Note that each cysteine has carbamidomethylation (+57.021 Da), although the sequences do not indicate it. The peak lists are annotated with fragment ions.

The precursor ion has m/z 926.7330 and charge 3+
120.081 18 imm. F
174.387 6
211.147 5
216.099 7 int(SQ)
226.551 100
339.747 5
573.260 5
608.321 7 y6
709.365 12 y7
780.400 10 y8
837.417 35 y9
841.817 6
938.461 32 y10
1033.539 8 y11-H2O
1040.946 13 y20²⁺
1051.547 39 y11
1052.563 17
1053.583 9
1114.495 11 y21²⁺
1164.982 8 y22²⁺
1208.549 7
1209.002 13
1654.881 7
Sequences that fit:
1. FSQSTFSCCNGDNTVLTGATGGTAFR + a sodium ion in place of a proton (+21.982 Da) (site open) [low]

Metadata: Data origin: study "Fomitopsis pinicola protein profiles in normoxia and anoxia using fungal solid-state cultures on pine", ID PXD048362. Sample organism: Fomitopsis pinicola. Proteolysis: trypsin. Mass spectrometer used: Orbitrap Exploris 480.